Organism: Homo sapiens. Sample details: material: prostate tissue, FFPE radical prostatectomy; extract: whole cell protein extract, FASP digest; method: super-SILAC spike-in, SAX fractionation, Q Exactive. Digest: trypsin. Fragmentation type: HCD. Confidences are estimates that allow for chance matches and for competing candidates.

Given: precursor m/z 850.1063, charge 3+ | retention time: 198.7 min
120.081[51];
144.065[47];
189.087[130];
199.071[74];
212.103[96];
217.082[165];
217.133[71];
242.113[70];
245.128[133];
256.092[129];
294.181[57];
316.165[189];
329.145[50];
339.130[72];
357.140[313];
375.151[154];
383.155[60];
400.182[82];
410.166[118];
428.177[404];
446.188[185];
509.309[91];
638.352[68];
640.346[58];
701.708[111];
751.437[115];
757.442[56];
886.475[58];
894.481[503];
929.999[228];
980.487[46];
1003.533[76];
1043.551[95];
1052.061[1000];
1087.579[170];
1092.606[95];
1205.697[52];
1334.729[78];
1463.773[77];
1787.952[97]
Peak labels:
mz,ion
1052.06,y18++
894.48,y15++
428.18,b5-H2O
357.14,b4-H2O
930.00,y16++
316.17,int. APF
446.19,b5
1087.58,y19++
217.08,b2
375.15,b4
245.13,int. PF
189.09,a2
256.09,b3-H2O
751.44,y6
1787.95,y15
212.10,int. PN
1043.55,y18-NH3++
1092.61,y9
509.31,y4
1334.73,y11
1463.77,y12
1003.53,y17++
199.07,b2-H2O
217.13,int. PF-CO
638.35,y5
640.35,int. PFAPNL
294.18,y2
1205.70,y10
120.08,imm(F)
Match: DTGTAPFAPNLEEINNILESKFK
How sure: 99%
Mods: none
Molecular formula: C114H178N28O38
Mass error: +4.5 ppm
Share of listed intensity explained: 87%
Bonds covered: 14 of 22
Neutral mass: 2547.297 Da
Residues the ladder does not order: D1-T2, G3-T4, P9-L11, N15-I17, S20-K21, F22-K23